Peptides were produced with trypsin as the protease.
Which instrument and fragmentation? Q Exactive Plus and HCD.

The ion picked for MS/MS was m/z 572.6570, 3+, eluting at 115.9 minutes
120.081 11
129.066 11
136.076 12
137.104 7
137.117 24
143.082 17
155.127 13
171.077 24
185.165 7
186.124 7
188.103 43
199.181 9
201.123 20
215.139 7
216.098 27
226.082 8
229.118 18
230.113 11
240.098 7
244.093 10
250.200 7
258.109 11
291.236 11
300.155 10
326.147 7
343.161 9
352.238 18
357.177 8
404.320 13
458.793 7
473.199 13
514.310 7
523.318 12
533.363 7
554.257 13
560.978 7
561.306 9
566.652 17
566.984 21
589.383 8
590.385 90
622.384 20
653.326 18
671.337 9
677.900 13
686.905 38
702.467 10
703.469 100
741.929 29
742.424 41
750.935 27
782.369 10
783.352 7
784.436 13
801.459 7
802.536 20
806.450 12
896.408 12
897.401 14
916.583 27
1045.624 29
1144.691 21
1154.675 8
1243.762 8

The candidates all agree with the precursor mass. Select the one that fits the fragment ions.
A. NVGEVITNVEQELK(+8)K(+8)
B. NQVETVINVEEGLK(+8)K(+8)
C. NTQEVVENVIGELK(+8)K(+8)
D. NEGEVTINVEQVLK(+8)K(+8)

C.

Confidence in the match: firm
Peak labels: y6 = 703.469, y5 = 590.385, a2 = 188.103, y13-NH3 2+ = 742.424, y12 2+ = 686.905, y9 = 1045.624, y13-H2O 2+ = 741.929, b2 = 216.098, y13 2+ = 750.935, y8 = 916.583, y1-H2O = 137.117, prec-NH3 3+ = 566.984, y10 = 1144.691, y11 2+ = 622.384, EV-CO internal = 201.123, y7 = 802.536, EV internal = 229.118, b6-H2O = 653.326, y6 2+ = 352.238, prec-H2O 3+ = 566.652, b8-NH3 = 897.401, y12-H2O 2+ = 677.900, b4 = 473.199, b5-H2O = 554.257, y3 = 404.320, y1 = 155.127, b8-H2O = 896.408, y9 2+ = 523.318, QE internal = 258.109, TQ internal = 230.113, y2 = 291.236, EN internal = 244.093, b7-H2O = 782.369, IGE internal = 300.155, b6 = 671.337, VEN internal = 343.161, QEV internal = 357.177, y11 = 1243.762, EN-H2O internal = 226.082, y14 2+ = 801.459, b7-NH3 = 783.352, y9-H2O 2+ = 514.310, LK(+8) internal = 250.200, b3-H2O = 326.147, y8 2+ = 458.793, QE-H2O internal = 240.098, y4 = 533.363